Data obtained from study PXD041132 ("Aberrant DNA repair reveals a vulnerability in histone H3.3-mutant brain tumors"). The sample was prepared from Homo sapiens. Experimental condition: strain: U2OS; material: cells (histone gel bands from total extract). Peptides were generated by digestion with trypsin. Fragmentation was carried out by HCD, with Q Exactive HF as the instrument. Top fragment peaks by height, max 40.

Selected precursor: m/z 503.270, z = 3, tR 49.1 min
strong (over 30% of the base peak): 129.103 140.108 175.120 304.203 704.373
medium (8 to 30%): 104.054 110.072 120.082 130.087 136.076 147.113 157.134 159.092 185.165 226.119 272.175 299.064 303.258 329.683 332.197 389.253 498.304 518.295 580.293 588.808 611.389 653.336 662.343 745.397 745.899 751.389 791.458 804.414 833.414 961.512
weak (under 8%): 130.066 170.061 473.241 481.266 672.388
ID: K[Propionyl]FTNKEWETIR - 85%
Calculated mass: 1506.7831 Da
Intensity explained: 48%
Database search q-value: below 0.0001
Protein match: L-aminoadipate-semialdehyde dehydrogenase-phosphopantetheinyl transferase (AASDHPPT, Q9NRN7)
Stretches of unproven order: T3-N4, T9-I10
Assigned peaks:
120.08: imm F
157.13: a1
159.09: imm W
175.12: y1
304.20: a2
329.68: b5-17^2
332.20: b2
389.25: y3
481.27: y7^2
518.30: y4
580.29: y9-17^2
588.81: y9^2
653.34: y10-18^2
662.34: y10^2
704.37: y5
804.41: b6
833.41: y6
961.51: y7